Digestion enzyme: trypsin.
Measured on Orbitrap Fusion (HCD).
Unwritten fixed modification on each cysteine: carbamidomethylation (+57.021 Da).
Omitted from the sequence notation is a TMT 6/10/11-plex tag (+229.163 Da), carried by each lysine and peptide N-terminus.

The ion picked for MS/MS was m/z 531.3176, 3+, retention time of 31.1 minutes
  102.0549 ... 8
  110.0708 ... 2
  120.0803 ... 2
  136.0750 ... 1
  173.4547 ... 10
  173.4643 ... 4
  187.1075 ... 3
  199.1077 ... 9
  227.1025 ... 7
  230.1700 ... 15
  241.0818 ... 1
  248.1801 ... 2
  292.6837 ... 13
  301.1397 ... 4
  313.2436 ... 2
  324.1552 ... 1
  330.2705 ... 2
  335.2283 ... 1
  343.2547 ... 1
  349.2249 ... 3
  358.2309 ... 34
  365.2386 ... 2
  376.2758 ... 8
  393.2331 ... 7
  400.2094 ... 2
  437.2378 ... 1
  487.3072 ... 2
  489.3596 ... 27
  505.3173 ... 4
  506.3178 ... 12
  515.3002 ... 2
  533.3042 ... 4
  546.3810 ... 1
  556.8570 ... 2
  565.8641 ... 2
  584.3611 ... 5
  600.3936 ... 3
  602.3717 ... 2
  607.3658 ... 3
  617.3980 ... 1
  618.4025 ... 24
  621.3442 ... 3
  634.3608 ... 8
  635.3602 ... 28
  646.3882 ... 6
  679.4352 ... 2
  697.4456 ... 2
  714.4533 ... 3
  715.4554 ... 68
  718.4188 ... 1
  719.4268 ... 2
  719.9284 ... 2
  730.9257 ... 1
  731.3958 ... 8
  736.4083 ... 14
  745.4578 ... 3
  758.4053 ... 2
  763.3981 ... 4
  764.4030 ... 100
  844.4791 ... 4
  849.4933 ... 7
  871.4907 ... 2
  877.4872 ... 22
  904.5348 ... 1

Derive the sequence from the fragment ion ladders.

In neutral form, the 3+ precursor at m/z 531.3176 has a mass of 1590.931 Da.

With water plus a proton (19.018) as the starting point, the y ladder from the C-terminus reads:
y2 489.3596: +470.3418 = perhaps K(+229.16) + L/I (order unknown)
y3 618.4025: +129.0429 = E
y4 715.4554: +97.0529 = P
Between the last y ion and the whole peptide (MH+): 876.48 = a stretch of undetermined residues

b ladder, starting at 1.007 for a proton, read from the N-terminus:
b1 393.2331: +392.2258 = Y with the terminal +229.16
b2 506.3178: +113.0847 = L/I
b3 635.3602: +129.0424 = E
b4 764.4030: +129.0428 = E
b5 877.4872: +113.0842 = L/I

The steps fix YLEELPE[470.3418], where a mass stands for residues that they leave open. I and L are not distinguished.

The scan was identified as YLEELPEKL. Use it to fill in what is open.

- K[TMT6plex]L: calculated 470.342, observed 470.3418
Peptide mass: 1590.927 Da (calculated).

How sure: very strong
Peak assignments:
ion	m/z
b4	764.4030
y4	715.4554
y4^2+	358.2309
b3	635.3602
y2	489.3596
y3	618.4025
b5	877.4872
intact tag	230.1700
a4	736.4083
b2	506.3178
int. PE-28	199.1077
immonium E	102.0549
int. PE	227.1025
b1	393.2331
a5	849.4933
int. PEK	584.3611
y3-18	600.3936
y4-18^2+	349.2249
a3	607.3658
int. EK	487.3072
y4-18	697.4456
a1	365.2386
immonium Y	136.0750
b8^2+	730.9257